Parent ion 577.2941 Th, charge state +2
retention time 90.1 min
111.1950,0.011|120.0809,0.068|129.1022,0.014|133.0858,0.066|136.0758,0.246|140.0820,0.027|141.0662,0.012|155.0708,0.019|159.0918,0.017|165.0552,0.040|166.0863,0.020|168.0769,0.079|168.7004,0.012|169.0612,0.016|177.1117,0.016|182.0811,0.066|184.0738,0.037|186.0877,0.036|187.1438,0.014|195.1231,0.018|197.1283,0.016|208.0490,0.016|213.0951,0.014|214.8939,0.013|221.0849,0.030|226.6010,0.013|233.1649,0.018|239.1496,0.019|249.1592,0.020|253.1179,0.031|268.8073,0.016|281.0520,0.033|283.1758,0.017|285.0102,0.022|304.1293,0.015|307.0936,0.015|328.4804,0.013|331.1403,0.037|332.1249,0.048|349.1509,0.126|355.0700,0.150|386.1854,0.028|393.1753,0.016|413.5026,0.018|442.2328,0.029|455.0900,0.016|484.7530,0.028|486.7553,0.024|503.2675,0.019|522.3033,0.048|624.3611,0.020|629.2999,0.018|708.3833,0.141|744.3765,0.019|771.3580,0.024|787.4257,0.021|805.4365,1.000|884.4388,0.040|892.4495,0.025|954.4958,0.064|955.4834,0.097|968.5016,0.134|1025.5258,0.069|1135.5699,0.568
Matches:
1. QGYPWRLAY (confidence 99%)
Calculated mass: 1152.5716 Da
Intensity explained: 61%
Bonds covered: 7 of 8
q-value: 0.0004
Observed mass: 1152.574 Da
Order taken from the database: R6-L7
Explained peaks: Imm-Y = 136.0758, Imm-W = 159.0918, b2-H2O = 168.0769, b2-NH3 = 169.0612, y1 = 182.0811, b2 = 186.0877, y2 = 253.1179, b3-H2O = 331.1403, b3-NH3 = 332.1249, b3 = 349.1509, b6-NH3^2+ = 386.1854, b7-H2O^2+ = 442.2328, y7^2+ = 484.7530, b8^2+ = 486.7553, y4 = 522.3033, PWRLA internal = 624.3611, y5 = 708.3833, b6-NH3 = 771.3580, y6 = 805.4365, b7-NH3 = 884.4388, b8-H2O = 954.4958, b8-NH3 = 955.4834, y7 = 968.5016, y8 = 1025.5258

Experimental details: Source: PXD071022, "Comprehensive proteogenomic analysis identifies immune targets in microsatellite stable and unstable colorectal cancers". Source organism: Homo sapiens. Experimental condition: material: primary tumor tissue (colon); clinical group: colorectal adenocarcinoma; extract: HLA class I peptides (W6/32 immunoprecipitation). Proteolytic digestion was not part of the sample preparation. MS used: Orbitrap Ascend.